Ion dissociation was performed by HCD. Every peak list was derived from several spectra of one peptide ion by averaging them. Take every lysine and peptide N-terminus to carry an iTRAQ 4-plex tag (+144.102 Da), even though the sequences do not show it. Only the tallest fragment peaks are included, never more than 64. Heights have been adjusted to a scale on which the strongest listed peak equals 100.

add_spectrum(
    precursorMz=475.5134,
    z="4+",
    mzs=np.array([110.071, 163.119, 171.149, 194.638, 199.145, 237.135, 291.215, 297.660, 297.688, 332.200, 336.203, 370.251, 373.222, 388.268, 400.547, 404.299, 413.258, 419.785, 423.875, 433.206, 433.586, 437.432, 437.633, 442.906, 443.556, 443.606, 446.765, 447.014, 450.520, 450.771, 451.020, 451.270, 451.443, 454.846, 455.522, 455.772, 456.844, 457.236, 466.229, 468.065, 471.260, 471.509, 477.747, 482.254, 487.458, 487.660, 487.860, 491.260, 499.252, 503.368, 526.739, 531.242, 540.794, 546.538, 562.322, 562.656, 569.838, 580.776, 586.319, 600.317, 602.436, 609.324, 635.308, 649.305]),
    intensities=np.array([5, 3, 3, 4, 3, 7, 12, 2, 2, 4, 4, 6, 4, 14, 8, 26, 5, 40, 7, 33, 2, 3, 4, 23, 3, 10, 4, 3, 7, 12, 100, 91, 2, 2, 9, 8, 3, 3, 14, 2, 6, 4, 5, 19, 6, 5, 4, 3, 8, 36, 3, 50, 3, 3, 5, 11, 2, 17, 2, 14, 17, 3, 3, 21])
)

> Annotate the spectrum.
291.215 [y1+ +K] | 404.299 [y2+ +L] | 503.368 [y3+ +V] | 602.436 [y4+ +V] | 370.251 [y5++ +H] | 419.785 [y6++ +V] | 569.838 [y9++ +GQD] | 297.688 [b3++ +RRH] | 531.242 [b7++] | 580.776 [b8++ +V] | 649.305 [b9++ +H] | 433.206 [b9+++] | 466.229 [b10+++ +V] | 499.252 [b11+++ +V] | 332.200 [b4-H3PO4++] | 482.254 [b7-H3PO4++] | 600.317 [b9-H3PO4++] | 451.020 [p-H3PO4++++] | 471.260 [p-NH3++++] | 171.149 [int(VV-CO)] | 199.145 [int(VV)] | 237.135 [int(VH)] | 336.203 [int(VHV)] | 110.071 [immonium H] | 451.270 [p-H3PO4++++ iso1] | 471.509 [p-NH3++++ iso1]

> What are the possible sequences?
1. RRHS[Phospho]GQDVHVVLK: 99%

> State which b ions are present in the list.
b3, b7, b8, b9, b10 and b11.

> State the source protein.
NSFL1 cofactor p47 (Nsfl1c, Q9CZ44), residues 173 to 185.

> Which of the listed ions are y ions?
y1, y2, y3, y4, y5, y6 and y9.